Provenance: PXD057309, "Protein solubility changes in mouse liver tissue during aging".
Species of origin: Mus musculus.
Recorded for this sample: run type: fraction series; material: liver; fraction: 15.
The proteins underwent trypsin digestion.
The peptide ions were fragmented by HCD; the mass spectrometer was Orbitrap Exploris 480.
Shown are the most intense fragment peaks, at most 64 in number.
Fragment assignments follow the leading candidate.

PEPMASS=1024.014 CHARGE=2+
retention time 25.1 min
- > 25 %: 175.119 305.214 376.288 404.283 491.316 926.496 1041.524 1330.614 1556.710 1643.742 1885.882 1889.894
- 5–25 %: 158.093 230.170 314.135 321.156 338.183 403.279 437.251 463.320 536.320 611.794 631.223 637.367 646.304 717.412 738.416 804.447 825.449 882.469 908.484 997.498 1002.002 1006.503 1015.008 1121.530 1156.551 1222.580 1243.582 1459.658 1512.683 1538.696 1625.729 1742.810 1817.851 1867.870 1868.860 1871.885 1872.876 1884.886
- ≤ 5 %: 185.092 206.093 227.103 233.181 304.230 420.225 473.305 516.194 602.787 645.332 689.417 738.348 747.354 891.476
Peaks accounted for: 175.119 (y(1)); 338.183 (y(2)); 437.251 (y(3)); 536.320 (y(4)); 637.367 (y(5)); 738.416 (y(6)); 825.449 (y(7)); 926.496 (y(8)); 1041.524 (y(9)); 1156.551 (y(10)); 1243.582 (y(11)); 1330.614 (y(12)); 1459.658 (y(13)); 1556.710 (y(14)); 1643.742 (y(15)); 404.283 (b(1)); 491.316 (b(2)); 717.412 (b(4)); 804.447 (b(5)); 891.476 (b(6)); 1006.503 (b(7)); 1121.530 (b(8)); 1222.580 (b(9)); 158.093 (y(1)-NH3); 321.156 (y(2)-NH3); 420.225 (y(3)-NH3); 908.484 (y(8)-H2O); 1538.696 (y(14)-H2O); 1625.729 (y(15)-H2O); 473.305 (b(2)-H2O); 376.288 (a(1)); 463.320 (a(2)); 689.417 (a(4)); 1015.008 (p-H2O^2+); 185.092 (internal SP); 227.103 (internal PE); 314.135 (internal SPE); 516.194 (internal PESSD); 631.223 (internal PESSDD); 305.214 (cleaved tag)
Interpretation: (+304.21)-VSPESSDDTSTTVVYR, 0.99
PTMs: a TMTpro tag on the N-terminus
Chemical formula: C80[13C]7H140N20[15N]2O34
Calculated mass: 2046.0078 Da
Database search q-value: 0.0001
Taxon: Mus musculus
Neutral mass: 2046.013 Da
Stretches of unproven order: none